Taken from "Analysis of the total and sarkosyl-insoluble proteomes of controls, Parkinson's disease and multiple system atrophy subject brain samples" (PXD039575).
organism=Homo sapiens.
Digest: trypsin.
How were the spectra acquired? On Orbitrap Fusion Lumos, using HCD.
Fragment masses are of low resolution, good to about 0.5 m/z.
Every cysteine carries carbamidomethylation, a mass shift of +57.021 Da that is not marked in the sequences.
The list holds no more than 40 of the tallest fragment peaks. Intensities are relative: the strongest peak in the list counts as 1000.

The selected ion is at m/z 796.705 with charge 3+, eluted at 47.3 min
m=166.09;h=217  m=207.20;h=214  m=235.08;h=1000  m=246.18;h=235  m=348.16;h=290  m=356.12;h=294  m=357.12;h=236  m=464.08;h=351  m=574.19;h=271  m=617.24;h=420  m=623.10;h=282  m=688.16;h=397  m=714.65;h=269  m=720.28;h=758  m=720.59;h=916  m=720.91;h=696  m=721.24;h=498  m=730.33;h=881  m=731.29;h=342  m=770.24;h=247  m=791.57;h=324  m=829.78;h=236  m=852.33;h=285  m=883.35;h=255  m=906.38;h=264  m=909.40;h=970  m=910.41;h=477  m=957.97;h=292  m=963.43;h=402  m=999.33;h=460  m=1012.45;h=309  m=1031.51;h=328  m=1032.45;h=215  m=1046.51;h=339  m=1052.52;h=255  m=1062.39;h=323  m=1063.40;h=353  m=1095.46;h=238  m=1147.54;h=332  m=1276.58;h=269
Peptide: NDPHLCDFIETH[+15.9949]YLNEQVK (50%)
Peaks accounted for: y2 = 246.18, y3-18 = 356.12, b4 = 464.08, y9^2+ = 574.19, y5 = 617.24, y16^3+ = 688.16, y17^3+ = 720.59, y6 = 730.33, y6 isotope = 731.29, b13^2+ = 829.78, b7 = 852.33, y14^2+ = 906.38, y15^2+ = 963.43, b8 = 999.33, y16^2+ = 1031.51, y8 = 1046.51, y9 = 1147.54, y10 = 1276.58